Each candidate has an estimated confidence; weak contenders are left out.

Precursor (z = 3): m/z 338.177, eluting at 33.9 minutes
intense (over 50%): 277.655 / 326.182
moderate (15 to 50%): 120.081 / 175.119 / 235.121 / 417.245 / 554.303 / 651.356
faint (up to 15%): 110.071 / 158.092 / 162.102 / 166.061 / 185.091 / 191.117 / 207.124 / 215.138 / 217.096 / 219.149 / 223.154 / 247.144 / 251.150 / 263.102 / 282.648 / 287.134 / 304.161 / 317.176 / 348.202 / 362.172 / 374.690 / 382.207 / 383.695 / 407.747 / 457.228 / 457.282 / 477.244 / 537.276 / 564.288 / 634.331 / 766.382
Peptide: VFDPHLER - 99%
Mods: none | Formula: C46H69N13O13 | Calculated monoisotopic mass: 1011.5138 Da | Share of listed intensity explained: 86% | Bond coverage: 7 of 7 | Organism: Homo sapiens | Neutral mass: 1011.509 Da
Assigned peaks:
mz,ion
110.071,imm. H
120.081,imm. F
158.092,y_1-NH3
175.119,y_1
219.149,a_2
223.154,int HL-CO
247.144,b_2
251.150,int HL
263.102,int FD
277.655,y_4²⁺
287.134,y_2-NH3
304.161,y_2
317.176,y_5-H2O²⁺
326.182,y_5²⁺
348.202,int PHL
362.172,b_3
374.690,y_6-H2O²⁺
383.695,y_6²⁺
417.245,y_3
457.228,y_7²⁺
477.244,int PHLE
537.276,y_4-NH3
554.303,y_4
634.331,y_5-NH3
651.356,y_5
766.382,y_6

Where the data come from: Sample source (organism): Homo sapiens. The enzyme used for digestion was trypsin. The spectra were recorded with HCD fragmentation.